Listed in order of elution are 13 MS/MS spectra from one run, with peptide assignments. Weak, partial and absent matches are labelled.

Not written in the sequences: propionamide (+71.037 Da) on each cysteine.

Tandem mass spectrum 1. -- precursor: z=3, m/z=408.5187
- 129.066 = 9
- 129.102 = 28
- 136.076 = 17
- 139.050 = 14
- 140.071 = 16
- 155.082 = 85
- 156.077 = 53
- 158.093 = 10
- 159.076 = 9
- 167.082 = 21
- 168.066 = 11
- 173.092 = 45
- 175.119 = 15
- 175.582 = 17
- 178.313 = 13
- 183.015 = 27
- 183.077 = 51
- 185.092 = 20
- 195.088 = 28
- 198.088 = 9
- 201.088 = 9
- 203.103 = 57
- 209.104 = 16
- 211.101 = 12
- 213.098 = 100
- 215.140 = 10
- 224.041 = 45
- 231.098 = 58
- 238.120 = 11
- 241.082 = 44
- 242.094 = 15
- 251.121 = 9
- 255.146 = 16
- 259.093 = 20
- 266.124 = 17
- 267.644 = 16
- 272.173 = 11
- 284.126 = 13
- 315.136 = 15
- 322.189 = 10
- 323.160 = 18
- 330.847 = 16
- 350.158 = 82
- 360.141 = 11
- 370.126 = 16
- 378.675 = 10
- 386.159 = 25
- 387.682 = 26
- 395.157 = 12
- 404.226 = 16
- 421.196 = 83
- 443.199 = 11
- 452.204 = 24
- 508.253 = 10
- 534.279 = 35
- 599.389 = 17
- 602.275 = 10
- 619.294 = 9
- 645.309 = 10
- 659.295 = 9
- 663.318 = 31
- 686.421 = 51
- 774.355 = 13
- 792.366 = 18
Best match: KCEDINECK
Estimated confidence: more likely than not
Labelled peaks: [(792.366, "y6"), (774.355, "b6"), (387.682, "b6++"), (452.204, "b7++"), (129.102, "y1-H2O"), (378.675, "b6-H2O++"), (443.199, "b7-H2O++")]

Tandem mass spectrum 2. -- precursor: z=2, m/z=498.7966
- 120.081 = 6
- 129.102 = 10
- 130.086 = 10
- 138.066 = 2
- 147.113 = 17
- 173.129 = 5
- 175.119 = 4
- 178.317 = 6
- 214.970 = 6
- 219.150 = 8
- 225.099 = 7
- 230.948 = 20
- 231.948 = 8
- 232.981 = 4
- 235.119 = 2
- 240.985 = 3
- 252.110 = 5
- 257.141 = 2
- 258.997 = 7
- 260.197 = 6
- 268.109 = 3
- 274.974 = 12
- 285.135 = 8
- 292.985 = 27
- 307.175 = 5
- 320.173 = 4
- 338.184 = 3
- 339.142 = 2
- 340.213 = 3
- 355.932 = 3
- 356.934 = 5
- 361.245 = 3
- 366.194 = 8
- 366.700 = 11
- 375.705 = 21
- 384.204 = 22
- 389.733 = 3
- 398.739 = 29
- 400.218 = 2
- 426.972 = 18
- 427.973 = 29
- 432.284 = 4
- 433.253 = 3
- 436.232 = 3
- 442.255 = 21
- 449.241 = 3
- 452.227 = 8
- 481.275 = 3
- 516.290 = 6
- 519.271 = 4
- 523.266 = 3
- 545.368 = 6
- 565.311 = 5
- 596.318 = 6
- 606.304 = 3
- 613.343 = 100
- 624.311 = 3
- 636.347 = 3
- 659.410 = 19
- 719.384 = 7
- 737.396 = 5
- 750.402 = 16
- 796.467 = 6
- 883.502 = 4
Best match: LSHNIATLK
Estimated confidence: almost certain
Mods: none
Monoisotopic mass: 995.5764 Da
Explained intensity: 31%
Bond coverage: 8 of 8
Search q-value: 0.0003
Labelled peaks: [(147.113, "y1"), (260.197, "y2"), (361.245, "y3"), (432.284, "y4"), (545.368, "y5"), (659.410, "y6"), (796.467, "y7"), (398.739, "y7++"), (883.502, "y8"), (442.255, "y8++"), (338.184, "b3"), (452.227, "b4"), (565.311, "b5"), (636.347, "b6"), (737.396, "b7"), (129.102, "y1-H2O"), (130.086, "y1-NH3"), (389.733, "y7-H2O++"), (433.253, "y8-H2O++"), (320.173, "b3-H2O"), (719.384, "b7-H2O"), (173.129, "a2"), (339.142, "internal-SHN"), (400.218, "internal-NIAT"), (436.232, "internal-HNIA")]

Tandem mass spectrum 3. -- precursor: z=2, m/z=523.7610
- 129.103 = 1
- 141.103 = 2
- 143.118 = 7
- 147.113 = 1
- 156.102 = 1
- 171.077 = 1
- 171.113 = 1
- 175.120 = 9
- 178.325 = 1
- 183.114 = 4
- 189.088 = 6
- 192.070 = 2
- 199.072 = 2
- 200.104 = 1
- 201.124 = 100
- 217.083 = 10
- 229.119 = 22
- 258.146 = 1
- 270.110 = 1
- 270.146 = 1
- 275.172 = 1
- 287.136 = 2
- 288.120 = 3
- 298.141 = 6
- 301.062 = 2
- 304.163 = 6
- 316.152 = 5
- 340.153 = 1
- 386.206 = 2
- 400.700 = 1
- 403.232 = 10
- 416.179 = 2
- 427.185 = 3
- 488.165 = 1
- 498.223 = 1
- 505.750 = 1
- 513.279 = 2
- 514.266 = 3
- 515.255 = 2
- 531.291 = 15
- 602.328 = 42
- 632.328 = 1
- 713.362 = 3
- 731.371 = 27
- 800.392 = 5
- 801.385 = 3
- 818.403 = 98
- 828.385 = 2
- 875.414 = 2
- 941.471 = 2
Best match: DLSEAQVER
Estimated confidence: almost certain
Mods: none
Monoisotopic mass: 1045.5040 Da
Explained intensity: 90%
Bond coverage: 7 of 8
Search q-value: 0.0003
Labelled peaks: [(175.120, "y1"), (304.163, "y2"), (403.232, "y3"), (531.291, "y4"), (602.328, "y5"), (731.371, "y6"), (818.403, "y7"), (229.119, "b2"), (316.152, "b3"), (287.136, "y2-NH3"), (386.206, "y3-NH3"), (513.279, "y4-H2O"), (514.266, "y4-NH3"), (713.362, "y6-H2O"), (800.392, "y7-H2O"), (400.700, "y7-H2O++"), (298.141, "b3-H2O"), (427.185, "b4-H2O"), (498.223, "b5-H2O"), (201.124, "a2"), (189.088, "internal-SE-CO"), (199.072, "internal-SE-H2O"), (200.104, "internal-AQ"), (217.083, "internal-SE"), (270.110, "internal-SEA-H2O"), (288.120, "internal-SEA"), (416.179, "internal-SEAQ")]

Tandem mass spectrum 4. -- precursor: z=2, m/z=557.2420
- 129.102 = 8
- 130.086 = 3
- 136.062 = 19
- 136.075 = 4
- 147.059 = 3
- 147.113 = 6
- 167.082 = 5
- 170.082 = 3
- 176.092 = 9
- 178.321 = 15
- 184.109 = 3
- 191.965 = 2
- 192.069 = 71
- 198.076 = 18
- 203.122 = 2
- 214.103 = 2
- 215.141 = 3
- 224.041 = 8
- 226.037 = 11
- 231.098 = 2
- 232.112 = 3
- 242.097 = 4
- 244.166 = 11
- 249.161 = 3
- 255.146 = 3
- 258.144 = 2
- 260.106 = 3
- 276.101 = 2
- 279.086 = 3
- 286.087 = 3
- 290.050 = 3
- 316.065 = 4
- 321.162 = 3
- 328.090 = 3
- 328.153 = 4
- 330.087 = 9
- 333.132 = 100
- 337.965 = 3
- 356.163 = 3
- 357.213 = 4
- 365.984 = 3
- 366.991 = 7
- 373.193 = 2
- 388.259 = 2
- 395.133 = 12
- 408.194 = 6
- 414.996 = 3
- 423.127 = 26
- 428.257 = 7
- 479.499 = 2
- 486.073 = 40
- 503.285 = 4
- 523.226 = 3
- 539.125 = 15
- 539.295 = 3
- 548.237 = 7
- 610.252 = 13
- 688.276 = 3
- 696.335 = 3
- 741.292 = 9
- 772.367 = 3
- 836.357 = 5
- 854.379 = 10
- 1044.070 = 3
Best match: QMLMSDSCK
Estimated confidence: highly likely
Mods: only the fixed ones
Monoisotopic mass: 1112.4664 Da
Explained intensity: 16%
Bond coverage: 7 of 8
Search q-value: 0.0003
Labelled peaks: [(147.113, "y1"), (321.162, "y2"), (408.194, "y3"), (523.226, "y4"), (610.252, "y5"), (741.292, "y6"), (854.379, "y7"), (260.106, "b2"), (373.193, "b3"), (129.102, "y1-H2O"), (130.086, "y1-NH3"), (836.357, "y7-H2O"), (242.097, "b2-H2O"), (356.163, "b3-NH3"), (688.276, "b6-H2O"), (232.112, "a2"), (548.237, "prec-H2O++")]

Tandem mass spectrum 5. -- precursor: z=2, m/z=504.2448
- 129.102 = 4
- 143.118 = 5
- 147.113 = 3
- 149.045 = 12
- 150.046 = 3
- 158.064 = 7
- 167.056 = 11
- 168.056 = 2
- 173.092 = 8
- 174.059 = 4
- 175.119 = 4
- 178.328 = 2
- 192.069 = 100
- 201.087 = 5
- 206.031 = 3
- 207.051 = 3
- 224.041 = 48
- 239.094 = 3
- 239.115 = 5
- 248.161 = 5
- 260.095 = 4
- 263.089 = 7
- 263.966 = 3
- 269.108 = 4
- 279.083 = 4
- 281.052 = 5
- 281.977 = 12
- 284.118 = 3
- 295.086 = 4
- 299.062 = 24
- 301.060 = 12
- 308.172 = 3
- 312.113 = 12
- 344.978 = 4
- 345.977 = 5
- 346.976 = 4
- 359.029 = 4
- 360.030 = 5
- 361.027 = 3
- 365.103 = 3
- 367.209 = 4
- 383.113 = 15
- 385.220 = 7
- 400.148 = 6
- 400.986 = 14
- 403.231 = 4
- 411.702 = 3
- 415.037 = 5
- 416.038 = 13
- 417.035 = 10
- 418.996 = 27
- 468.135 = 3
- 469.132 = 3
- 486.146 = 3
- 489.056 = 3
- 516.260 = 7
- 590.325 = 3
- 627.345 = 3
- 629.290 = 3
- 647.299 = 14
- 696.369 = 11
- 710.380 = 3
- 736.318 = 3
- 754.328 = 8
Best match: CHPFFTGK
Estimated confidence: more likely than not
Labelled peaks: [(147.113, "y1"), (696.369, "y6"), (312.113, "b2"), (129.102, "y1-H2O"), (284.118, "a2")]

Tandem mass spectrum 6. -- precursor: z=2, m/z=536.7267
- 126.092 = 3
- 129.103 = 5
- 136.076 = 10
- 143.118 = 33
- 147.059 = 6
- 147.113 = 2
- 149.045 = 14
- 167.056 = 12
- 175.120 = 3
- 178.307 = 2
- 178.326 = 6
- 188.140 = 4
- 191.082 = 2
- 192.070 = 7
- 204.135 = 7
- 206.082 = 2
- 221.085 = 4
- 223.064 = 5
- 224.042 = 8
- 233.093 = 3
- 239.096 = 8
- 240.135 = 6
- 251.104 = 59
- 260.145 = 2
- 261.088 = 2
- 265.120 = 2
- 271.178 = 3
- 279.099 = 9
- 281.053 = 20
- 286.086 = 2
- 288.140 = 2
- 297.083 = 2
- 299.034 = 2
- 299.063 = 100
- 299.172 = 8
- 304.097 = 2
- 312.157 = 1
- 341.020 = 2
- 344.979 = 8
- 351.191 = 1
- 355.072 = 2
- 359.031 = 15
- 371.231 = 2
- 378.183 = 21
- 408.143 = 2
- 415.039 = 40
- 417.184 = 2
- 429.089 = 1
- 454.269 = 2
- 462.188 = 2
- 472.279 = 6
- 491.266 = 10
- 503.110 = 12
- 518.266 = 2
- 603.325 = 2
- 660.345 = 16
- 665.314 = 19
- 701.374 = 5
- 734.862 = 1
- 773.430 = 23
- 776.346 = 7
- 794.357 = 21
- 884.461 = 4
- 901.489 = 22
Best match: DYECLCGK
Estimated confidence: almost certain
Mods: only the fixed ones
Monoisotopic mass: 1071.4365 Da
Explained intensity: 29%
Bond coverage: 6 of 7
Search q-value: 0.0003
Labelled peaks: [(147.113, "y1"), (204.135, "y2"), (378.183, "y3"), (491.266, "y4"), (665.314, "y5"), (794.357, "y6"), (279.099, "b2"), (408.143, "b3"), (129.103, "y1-H2O"), (776.346, "y6-H2O"), (261.088, "b2-H2O"), (251.104, "a2"), (417.184, "internal-ECL"), (462.188, "internal-CLC"), (136.076, "imm(Y)")]

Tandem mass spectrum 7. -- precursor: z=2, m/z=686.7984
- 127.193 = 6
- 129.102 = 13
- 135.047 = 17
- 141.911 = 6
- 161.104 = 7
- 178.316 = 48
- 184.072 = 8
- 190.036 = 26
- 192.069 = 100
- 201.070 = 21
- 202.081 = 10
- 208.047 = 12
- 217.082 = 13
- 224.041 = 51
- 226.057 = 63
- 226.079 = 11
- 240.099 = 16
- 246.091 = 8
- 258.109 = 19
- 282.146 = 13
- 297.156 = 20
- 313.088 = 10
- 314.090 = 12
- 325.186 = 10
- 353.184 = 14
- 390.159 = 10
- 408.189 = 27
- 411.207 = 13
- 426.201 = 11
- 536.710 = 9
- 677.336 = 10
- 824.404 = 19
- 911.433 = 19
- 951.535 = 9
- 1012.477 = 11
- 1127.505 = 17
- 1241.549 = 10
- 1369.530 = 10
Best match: MNDTSFENCIK
Estimated confidence: highly likely
Mods: only the fixed ones
Monoisotopic mass: 1371.5799 Da
Explained intensity: 15%
Bond coverage: 6 of 10
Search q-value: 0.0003
Labelled peaks: [(677.336, "y5"), (824.404, "y6"), (911.433, "y7"), (1012.477, "y8"), (1127.505, "y9"), (1241.549, "y10"), (246.091, "b2"), (129.102, "y1-H2O")]

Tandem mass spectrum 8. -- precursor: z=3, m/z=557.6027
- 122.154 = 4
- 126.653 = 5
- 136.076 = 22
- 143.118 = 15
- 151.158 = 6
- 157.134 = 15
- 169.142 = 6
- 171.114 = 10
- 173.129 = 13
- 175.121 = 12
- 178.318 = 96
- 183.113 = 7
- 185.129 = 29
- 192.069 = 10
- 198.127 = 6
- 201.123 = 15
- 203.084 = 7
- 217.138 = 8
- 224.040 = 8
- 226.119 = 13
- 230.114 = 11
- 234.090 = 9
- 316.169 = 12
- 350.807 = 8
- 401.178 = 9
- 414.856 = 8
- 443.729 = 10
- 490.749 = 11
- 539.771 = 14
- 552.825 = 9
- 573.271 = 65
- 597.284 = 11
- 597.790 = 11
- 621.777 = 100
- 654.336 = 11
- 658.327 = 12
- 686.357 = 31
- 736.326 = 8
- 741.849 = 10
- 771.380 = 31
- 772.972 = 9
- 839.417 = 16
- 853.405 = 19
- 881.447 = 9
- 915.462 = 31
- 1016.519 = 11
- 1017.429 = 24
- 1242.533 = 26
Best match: IAMLPQGSHCNSWR
Estimated confidence: highly likely
Mods: only the fixed ones
Monoisotopic mass: 1669.7817 Da
Explained intensity: 27%
Bond coverage: 6 of 13
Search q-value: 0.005
Labelled peaks: [(175.121, "y1"), (736.326, "y5"), (1017.429, "y8"), (1242.533, "y10"), (621.777, "y10++"), (185.129, "b2"), (316.169, "b3"), (157.134, "a2")]

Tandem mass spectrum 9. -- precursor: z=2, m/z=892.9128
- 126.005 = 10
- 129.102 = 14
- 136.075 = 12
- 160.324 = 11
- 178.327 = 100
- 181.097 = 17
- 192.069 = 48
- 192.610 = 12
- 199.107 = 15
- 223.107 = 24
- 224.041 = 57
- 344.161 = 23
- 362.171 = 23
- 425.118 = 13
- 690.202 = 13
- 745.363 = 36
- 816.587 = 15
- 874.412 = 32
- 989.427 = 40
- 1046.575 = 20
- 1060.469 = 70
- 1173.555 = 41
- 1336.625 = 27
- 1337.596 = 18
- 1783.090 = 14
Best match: SYPTYLADEPEWASR
Estimated confidence: highly likely
Mods: none
Monoisotopic mass: 1783.8053 Da
Explained intensity: 47%
Bond coverage: 6 of 14
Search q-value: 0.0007
Labelled peaks: [(745.363, "y6"), (874.412, "y7"), (989.427, "y8"), (1060.469, "y9"), (1173.555, "y10"), (1336.625, "y11"), (223.107, "a2"), (344.161, "internal-YPT-H2O"), (362.171, "internal-YPT"), (136.075, "imm(Y)")]

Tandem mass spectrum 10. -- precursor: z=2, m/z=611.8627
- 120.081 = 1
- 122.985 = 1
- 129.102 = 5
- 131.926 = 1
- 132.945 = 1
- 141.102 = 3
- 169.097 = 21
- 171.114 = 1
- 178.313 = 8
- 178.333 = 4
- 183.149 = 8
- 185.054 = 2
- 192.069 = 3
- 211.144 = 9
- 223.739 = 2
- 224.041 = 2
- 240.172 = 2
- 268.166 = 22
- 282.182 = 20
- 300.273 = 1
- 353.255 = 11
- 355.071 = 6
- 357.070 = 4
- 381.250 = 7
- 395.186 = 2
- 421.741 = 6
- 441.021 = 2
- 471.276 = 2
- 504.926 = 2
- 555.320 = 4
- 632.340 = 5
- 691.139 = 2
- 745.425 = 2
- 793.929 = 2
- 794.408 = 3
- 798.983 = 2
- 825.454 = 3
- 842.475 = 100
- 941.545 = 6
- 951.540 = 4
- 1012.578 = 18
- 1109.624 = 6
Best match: IPAVPLTELNR
Estimated confidence: almost certain
Mods: none
Monoisotopic mass: 1221.7081 Da
Explained intensity: 81%
Bond coverage: 6 of 10
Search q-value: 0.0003
Labelled peaks: [(632.340, "y5"), (745.425, "y6"), (842.475, "y7"), (421.741, "y7++"), (941.545, "y8"), (471.276, "y8++"), (1012.578, "y9"), (1109.624, "y10"), (555.320, "y10++"), (211.144, "b2"), (282.182, "b3"), (381.250, "b4"), (825.454, "y7-NH3"), (183.149, "a2"), (353.255, "a4"), (141.102, "internal-PA-CO"), (169.097, "internal-PA"), (171.114, "internal-AV"), (268.166, "internal-PAV")]

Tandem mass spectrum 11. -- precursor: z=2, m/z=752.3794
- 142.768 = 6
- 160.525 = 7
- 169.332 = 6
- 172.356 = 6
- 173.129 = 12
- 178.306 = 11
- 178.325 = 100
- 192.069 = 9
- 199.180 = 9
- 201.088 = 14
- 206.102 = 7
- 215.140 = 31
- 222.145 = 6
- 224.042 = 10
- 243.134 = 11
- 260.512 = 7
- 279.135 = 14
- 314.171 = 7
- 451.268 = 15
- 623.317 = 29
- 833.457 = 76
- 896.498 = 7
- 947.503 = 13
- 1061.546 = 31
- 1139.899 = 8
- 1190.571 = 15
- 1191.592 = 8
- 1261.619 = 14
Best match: ELAENNPLGDYLR
Estimated confidence: almost certain
Mods: none
Monoisotopic mass: 1502.7365 Da
Explained intensity: 52%
Bond coverage: 7 of 12
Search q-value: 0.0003
Labelled peaks: [(451.268, "y3"), (623.317, "y5"), (833.457, "y7"), (947.503, "y8"), (1061.546, "y9"), (1190.571, "y10"), (1261.619, "y11"), (243.134, "b2"), (314.171, "b3"), (215.140, "a2"), (201.088, "internal-AE")]

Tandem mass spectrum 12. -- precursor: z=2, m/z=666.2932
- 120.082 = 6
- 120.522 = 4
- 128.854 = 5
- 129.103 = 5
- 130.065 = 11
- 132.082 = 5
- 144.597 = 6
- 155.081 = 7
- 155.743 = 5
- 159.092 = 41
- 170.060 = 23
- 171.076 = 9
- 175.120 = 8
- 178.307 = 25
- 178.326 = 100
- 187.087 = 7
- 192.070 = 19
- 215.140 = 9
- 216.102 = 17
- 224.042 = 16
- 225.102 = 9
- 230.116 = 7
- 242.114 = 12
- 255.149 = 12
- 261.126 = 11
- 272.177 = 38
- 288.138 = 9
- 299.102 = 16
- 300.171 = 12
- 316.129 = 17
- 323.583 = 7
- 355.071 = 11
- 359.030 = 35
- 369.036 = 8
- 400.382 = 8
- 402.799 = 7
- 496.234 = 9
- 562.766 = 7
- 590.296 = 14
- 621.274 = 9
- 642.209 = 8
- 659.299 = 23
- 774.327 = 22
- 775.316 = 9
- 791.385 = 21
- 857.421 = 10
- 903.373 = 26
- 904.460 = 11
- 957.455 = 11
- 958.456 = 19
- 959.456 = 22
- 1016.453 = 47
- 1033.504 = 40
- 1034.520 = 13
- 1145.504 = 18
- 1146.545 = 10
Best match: WELEDYCFR
Estimated confidence: almost certain
Mods: only the fixed ones
Monoisotopic mass: 1330.5652 Da
Explained intensity: 25%
Bond coverage: 7 of 8
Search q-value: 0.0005
Labelled peaks: [(175.120, "y1"), (496.234, "y3"), (659.299, "y4"), (774.327, "y5"), (903.373, "y6"), (1016.453, "y7"), (1145.504, "y8"), (316.129, "b2"), (288.138, "a2"), (120.082, "imm(F)"), (159.092, "imm(W)")]

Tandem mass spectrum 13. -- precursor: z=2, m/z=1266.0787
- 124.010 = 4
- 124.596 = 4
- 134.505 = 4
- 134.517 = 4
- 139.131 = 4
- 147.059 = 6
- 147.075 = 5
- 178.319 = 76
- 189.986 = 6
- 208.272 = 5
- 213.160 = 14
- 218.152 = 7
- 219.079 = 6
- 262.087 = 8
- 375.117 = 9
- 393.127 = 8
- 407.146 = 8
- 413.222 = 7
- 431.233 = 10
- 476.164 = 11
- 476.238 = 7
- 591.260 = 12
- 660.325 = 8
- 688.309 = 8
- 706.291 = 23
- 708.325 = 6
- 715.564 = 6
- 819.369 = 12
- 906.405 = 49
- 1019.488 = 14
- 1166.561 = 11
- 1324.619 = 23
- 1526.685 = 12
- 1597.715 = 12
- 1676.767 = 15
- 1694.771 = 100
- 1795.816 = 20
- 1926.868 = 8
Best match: LVMSCMTPASDGTFISIDDEEAK
Estimated confidence: almost certain
Mods: only the fixed ones
Monoisotopic mass: 2530.1277 Da
Explained intensity: 70%
Bond coverage: 16 of 22
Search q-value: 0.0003
Labelled peaks: [(218.152, "y2"), (476.238, "y4"), (591.260, "y5"), (706.291, "y6"), (819.369, "y7"), (906.405, "y8"), (1019.488, "y9"), (1166.561, "y10"), (1324.619, "y12"), (1526.685, "y14"), (1597.715, "y15"), (1694.771, "y16"), (1795.816, "y17"), (1926.868, "y18"), (213.160, "b2"), (431.233, "b4"), (1676.767, "y16-H2O"), (413.222, "b4-H2O"), (219.079, "internal-MS"), (262.087, "internal-SC"), (375.117, "internal-MSC-H2O"), (393.127, "internal-MSC")]

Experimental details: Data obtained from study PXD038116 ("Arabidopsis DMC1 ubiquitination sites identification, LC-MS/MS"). In vitro ubiquitinated recombinant DMC1 reduced with DTT, alkylated with acrylamide, FASP trypsin digestion; nanoLC (EASY-nLC 1200, C18) on Orbitrap Fusion Lumos, data-dependent HCD MS/MS. Recorded for this sample: organism: Arabidopsis thaliana; material: recombinant DMC1 protein purified from Escherichia coli; treatment: in vitro ubiquitination assay. Proteins were cut into peptides with trypsin. Source instrument: Orbitrap Fusion Lumos.